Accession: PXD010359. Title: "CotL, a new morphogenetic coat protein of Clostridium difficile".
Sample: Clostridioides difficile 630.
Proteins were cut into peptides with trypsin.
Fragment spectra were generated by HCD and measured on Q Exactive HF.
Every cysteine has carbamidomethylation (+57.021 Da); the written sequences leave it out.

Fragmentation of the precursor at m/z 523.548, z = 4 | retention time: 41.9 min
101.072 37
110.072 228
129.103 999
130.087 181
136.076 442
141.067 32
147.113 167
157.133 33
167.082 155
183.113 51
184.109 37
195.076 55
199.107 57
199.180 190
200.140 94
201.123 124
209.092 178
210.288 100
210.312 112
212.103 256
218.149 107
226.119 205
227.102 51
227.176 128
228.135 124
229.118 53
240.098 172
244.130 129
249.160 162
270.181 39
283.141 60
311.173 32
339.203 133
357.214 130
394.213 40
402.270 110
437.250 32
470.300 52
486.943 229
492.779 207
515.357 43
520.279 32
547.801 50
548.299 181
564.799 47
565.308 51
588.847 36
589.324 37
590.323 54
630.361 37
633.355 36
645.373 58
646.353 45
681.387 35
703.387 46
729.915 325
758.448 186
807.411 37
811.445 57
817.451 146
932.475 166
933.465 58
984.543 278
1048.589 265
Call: DKLIYPNAKPNNAHIALAK (0.99)
Modified residues: none
Elemental formula: C95H155N27O26
Calculated monoisotopic mass: 2090.1637 Da
Bond coverage: 11 of 18
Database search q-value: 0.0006
Species: Clostridioides difficile
Measured neutral mass: 2090.163 Da
Order not shown by the fragments: D1-K2, N7-A8, P10-H14, A16-L17
Marked peaks: 147.11 = y1 | 218.15 = y2 | 402.27 = y4 | 515.36 = y5 | 1048.59 = y10 | 588.85 = y11++ | 681.39 = y13++ | 729.92 = y14++ | 486.94 = y14+++ | 811.45 = y15++ | 244.13 = b2 | 357.21 = b3 | 470.30 = b4 | 633.36 = b5 | 129.10 = y1-H2O | 130.09 = y1-NH3 | 200.14 = y2-H2O | 201.12 = y2-NH3 | 226.12 = b2-H2O | 227.10 = b2-NH3 | 339.20 = b3-H2O | 283.14 = internal PNA | 110.07 = immonium H | 136.08 = immonium Y